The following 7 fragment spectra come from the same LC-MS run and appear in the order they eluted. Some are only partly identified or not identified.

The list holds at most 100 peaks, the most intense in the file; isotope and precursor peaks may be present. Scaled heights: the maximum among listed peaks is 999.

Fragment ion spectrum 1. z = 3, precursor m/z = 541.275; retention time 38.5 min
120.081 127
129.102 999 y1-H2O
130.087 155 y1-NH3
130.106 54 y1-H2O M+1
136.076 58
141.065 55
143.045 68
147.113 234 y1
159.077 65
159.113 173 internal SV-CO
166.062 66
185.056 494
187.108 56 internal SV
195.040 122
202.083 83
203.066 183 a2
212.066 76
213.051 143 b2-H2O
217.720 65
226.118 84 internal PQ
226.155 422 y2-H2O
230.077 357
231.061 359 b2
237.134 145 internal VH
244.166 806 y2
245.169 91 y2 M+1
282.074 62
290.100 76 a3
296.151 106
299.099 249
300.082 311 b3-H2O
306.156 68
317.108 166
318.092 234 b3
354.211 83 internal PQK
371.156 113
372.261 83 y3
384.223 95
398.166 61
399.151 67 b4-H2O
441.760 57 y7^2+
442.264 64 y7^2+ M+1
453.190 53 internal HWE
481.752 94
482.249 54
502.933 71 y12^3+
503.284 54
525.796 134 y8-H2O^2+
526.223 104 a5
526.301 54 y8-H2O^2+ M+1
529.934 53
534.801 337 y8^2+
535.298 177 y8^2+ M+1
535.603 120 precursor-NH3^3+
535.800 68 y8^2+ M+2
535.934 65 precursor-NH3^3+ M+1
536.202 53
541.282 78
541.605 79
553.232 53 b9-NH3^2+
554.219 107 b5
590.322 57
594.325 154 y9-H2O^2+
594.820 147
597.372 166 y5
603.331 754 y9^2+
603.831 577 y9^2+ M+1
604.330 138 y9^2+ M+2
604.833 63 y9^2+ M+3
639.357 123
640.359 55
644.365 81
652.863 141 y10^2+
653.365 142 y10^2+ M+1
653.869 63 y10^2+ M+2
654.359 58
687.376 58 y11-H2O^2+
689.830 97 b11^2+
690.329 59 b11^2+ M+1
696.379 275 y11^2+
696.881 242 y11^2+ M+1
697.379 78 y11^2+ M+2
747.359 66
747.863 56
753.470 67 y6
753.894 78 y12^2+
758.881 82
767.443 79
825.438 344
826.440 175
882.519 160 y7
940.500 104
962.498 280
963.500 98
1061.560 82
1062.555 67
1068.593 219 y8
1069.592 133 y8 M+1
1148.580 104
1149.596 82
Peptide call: DN[Deamidated]SVHWERPQKPK (high)

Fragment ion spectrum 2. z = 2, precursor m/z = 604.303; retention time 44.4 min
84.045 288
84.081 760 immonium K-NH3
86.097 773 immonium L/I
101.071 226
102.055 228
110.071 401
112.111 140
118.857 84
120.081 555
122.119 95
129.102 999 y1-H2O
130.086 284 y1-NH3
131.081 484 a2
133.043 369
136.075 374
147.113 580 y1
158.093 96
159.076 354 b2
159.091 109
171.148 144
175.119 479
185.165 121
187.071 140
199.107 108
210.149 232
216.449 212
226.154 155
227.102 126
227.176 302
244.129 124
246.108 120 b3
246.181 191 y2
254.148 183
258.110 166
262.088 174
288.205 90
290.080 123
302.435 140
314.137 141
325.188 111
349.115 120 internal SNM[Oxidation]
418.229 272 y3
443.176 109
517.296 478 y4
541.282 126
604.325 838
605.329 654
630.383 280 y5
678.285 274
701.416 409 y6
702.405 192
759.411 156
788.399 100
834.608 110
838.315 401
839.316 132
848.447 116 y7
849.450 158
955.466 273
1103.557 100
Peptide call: SASNM[Oxidation]AIVD[Carbamidomethyl]VK (fairly high)

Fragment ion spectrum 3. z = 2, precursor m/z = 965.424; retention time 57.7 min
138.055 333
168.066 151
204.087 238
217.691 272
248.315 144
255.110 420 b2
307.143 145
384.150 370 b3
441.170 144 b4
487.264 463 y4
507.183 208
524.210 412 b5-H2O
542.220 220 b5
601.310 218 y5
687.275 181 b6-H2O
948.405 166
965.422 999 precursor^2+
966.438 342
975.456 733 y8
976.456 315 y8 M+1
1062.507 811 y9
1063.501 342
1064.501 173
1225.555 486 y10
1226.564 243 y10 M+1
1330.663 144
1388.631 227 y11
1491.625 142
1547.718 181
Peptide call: [Delta:H(2)C(2)]-NNEGTYYSPNYNPQSR (fairly high)

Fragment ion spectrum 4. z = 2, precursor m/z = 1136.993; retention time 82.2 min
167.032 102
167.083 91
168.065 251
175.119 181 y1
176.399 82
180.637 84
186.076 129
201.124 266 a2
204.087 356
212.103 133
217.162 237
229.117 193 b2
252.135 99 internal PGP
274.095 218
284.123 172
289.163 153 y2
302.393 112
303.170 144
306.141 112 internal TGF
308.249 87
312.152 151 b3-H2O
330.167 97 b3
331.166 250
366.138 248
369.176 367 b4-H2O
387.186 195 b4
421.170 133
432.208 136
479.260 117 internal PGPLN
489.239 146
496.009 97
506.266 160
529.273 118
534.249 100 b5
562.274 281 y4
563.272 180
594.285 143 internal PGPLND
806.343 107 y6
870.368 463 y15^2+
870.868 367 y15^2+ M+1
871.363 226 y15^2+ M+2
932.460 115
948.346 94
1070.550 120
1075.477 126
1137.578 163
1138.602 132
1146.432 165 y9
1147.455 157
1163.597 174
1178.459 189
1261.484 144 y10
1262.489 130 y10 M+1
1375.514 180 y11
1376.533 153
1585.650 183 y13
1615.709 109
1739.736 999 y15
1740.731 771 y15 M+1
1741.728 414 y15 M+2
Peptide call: DLTGFPGPLNDQDN[Ammonia-loss]EDC[Carbamidomethyl]INR (low); else DLTGFPGPLNDQ[Ammonia-loss]DNEDC[Carbamidomethyl]INR (very low)

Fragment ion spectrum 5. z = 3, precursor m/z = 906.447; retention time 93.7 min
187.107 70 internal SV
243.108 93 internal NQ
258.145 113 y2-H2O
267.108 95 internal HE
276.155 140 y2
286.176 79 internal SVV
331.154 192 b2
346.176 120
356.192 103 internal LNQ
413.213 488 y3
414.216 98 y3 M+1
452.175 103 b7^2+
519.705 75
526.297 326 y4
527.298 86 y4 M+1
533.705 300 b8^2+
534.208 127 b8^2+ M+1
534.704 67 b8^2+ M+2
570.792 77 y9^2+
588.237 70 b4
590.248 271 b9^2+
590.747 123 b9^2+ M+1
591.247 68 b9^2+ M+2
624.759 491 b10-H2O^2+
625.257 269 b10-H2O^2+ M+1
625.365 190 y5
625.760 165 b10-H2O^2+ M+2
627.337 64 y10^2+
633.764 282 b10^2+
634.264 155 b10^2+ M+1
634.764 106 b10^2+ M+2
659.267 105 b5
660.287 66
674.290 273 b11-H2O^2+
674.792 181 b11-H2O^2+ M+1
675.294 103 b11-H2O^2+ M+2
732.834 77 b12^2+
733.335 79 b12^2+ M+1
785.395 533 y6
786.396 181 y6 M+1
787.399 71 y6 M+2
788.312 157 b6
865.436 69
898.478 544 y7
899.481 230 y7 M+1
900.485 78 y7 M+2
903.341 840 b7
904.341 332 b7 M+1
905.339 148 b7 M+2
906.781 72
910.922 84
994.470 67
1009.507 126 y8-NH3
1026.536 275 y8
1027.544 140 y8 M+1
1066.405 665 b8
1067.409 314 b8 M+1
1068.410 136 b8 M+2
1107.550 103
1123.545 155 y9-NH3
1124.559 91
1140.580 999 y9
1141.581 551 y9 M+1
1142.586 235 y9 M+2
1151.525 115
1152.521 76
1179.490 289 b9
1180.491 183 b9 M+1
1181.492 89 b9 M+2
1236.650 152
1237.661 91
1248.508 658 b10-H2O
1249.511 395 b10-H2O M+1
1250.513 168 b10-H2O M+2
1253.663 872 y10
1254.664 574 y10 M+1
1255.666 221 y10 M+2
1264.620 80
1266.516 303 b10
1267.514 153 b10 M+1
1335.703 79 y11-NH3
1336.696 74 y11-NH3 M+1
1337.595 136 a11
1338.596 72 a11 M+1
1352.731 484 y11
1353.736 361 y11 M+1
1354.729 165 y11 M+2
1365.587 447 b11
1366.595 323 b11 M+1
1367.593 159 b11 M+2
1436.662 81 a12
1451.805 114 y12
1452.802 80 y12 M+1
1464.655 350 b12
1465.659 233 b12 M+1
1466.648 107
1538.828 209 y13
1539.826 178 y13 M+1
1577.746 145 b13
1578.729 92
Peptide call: [Carbamyl]-RMPC[Carbamidomethyl]AEDYLSVVLNQLC[Carbamidomethyl]VLHEK (low)

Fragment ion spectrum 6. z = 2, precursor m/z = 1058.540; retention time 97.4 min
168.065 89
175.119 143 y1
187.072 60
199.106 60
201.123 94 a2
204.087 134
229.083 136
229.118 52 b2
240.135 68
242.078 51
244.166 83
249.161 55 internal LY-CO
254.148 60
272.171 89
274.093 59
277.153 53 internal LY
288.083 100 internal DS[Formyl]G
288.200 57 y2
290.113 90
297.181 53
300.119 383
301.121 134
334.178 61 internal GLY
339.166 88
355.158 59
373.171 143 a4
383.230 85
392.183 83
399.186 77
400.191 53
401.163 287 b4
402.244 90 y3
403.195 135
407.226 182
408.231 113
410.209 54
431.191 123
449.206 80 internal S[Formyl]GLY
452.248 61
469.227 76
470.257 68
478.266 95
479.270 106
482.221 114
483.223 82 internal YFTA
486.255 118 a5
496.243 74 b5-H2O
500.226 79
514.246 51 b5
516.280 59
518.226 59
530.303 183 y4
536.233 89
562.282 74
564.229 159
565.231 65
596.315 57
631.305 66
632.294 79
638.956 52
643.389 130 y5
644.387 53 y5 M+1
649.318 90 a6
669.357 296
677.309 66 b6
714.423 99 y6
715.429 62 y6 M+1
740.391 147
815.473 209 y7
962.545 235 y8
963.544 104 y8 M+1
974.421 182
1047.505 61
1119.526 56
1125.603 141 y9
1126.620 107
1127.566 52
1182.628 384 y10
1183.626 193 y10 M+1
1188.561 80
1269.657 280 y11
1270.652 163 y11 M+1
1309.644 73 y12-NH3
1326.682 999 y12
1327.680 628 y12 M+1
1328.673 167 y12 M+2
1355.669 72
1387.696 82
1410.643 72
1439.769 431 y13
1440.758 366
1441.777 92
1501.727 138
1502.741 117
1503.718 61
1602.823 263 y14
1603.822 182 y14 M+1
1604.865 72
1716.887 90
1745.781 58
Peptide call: IDS[Formyl]GLYLGSGYFTAIQNLR (low)

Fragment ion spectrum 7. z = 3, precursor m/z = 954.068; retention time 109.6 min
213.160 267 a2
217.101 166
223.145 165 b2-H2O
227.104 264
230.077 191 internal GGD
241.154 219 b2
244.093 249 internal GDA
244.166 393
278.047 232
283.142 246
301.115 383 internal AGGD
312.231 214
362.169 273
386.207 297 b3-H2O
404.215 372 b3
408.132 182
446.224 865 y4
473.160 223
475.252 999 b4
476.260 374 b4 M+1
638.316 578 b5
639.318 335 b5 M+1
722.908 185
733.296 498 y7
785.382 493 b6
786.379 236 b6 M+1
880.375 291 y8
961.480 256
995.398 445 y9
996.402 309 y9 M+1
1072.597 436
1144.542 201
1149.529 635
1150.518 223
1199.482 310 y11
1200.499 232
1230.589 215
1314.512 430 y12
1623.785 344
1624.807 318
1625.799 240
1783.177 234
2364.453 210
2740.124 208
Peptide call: [Delta:H(2)C(2)]-LTYAYFAGGDAGDAFDGFDFGDDPSDK (low)

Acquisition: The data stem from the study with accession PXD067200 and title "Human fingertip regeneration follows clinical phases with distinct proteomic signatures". Sample species: Homo sapiens. Human fingertip amputations were treated with a silicone finger cap with a reservoir from which wound fluid was collected at regular intervals during regeneration. Wound fluid proteomes were profiled by gel-based LC-MS/MS to characterize four clinically defined regeneration phases (coagulation, hypergranulation, proliferation, epithelialization). Each wound fluid sample was separated on a gel and cut into several regions that were measured separately. Experimental condition: material: wound fluid; clinical group: fingertip amputation wound; treatment: silicone finger cap. enzyme=trypsin. Run on Q Exactive HF.